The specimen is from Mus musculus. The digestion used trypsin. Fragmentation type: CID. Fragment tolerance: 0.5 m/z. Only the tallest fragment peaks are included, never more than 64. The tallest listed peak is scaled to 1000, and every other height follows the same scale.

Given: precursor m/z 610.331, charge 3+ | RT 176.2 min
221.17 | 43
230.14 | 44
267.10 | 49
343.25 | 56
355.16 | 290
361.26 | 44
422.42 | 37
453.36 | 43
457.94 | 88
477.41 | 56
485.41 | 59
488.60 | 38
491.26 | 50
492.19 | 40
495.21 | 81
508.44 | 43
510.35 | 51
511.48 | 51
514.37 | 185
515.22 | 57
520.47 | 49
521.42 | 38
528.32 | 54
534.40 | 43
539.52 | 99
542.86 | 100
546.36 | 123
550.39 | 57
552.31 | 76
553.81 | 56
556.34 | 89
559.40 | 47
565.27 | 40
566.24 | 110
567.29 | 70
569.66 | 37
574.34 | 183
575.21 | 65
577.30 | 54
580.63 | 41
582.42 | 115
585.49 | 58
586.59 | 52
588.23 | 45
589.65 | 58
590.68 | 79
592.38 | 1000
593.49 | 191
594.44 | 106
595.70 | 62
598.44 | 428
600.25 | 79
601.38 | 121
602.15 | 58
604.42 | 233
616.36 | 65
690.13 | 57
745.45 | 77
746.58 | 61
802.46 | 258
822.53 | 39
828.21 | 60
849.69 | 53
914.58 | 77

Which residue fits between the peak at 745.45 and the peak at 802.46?
Gap: 57.01 | Match: glycine (G) | Residue mass: 57.02

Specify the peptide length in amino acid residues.
13 residues in total.

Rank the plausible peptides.
[+229.1629]-IENVDNLGFFIYR [0.99]

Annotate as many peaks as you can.
y(4) at 598.44 | y(5) at 745.45 | y(6) at 802.46 | b(1) at 343.25 | b(6) at 914.58 | b(6)^2 at 457.94 | b(7)^2 at 514.37 | b(8)^2 at 542.86 | p-H2O^3 at 604.42

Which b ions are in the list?
b1, b6, b7 and b8.